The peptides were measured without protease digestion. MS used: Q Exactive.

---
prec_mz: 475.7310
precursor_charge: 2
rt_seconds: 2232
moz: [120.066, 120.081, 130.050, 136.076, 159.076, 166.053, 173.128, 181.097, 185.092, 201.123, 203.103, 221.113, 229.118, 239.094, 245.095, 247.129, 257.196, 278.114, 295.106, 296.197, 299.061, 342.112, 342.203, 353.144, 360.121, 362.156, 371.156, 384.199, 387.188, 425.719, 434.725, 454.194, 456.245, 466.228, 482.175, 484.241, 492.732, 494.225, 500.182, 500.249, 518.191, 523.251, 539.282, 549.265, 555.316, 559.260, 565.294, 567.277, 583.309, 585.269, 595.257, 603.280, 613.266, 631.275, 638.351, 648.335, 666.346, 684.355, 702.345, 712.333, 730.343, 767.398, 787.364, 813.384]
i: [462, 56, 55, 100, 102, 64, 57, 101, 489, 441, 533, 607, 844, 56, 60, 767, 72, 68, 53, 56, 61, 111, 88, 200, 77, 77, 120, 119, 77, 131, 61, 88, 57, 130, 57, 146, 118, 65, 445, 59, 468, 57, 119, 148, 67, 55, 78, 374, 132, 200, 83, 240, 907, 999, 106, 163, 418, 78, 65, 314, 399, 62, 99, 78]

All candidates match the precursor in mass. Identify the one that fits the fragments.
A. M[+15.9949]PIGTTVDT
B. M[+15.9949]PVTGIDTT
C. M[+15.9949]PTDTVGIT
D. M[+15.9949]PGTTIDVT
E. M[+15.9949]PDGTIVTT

Answer: E
How many b and y ions does each candidate match? 2 for A, 4 for B, 2 for C, 2 for D and 7 for E.

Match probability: 0.99
Annotated peaks:
- y1, 120.07
- int. GT, 159.08
- int. VT-CO, 173.13
- b2-CH4SO, 181.10
- int. VT, 201.12
- y2-H2O, 203.10
- y2, 221.11
- b2, 245.10
- b3-H2O, 342.11
- b4-CH4SO, 353.14
- b3, 360.12
- int. PDGT, 371.16
- int. DGTI, 387.19
- b5-CH4SO, 454.19
- int. PDGTI, 484.24
- b5-H2O, 500.18
- b5, 518.19
- b6-CH4SO, 567.28
- int. PDGTIV, 583.31
- a6, 603.28
- b6-H2O, 613.27
- b6, 631.28
- b7-CH4SO, 666.35
- a7, 702.35
- b7-H2O, 712.33
- b7, 730.34
- b8-CH4SO, 767.40
- b8-H2O, 813.38